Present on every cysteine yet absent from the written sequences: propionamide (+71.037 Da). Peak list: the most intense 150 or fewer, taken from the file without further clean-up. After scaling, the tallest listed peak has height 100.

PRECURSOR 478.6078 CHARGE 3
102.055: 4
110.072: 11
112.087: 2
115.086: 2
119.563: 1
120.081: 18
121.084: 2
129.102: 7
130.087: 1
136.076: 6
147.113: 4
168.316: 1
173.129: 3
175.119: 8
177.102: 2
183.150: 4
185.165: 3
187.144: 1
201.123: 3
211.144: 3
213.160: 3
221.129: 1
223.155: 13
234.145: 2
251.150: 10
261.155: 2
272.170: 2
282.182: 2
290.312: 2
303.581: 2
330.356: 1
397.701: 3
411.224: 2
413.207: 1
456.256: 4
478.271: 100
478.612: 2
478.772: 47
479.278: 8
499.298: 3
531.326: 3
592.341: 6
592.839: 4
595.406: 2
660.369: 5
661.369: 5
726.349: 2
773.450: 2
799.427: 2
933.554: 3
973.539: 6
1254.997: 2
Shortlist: {"HLPLAELQ[Deamidated]EVKR": "firm, 99%"}
Error: -1.6 ppm
Cleavages seen: 6 of 11
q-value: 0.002
From protein: Beta-ureidopropionase 1 (UPB1, A0A3Q1MFR9)
Location: 16-27
Species: Bos taurus
Precursor neutral mass: 1432.802 Da
Residues whose order the peaks leave open: H1-L2, P3-L4, A5-E6, E9-K11
Peaks accounted for:
Imm-E 102.055
Imm-H 110.072
Imm-R-NH3 112.087
y1 175.119
a2 223.155
b2 251.150
internal PLA 282.182
internal PLAE 411.224
precursor^3 478.612
y4 531.326
y10^2 592.341
y10^2 13C 592.839
y5 660.369
b6 661.369
y6 773.450
y8 973.539

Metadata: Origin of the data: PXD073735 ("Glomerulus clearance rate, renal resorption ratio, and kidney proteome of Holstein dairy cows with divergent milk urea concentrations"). The material is from Bos taurus. Sample details: strain: German Holstein; material: kidney cortex and medulla; medium: total mixed ration, 15% crude protein. The digest was prepared with trypsin. The instrument was Q Exactive HF.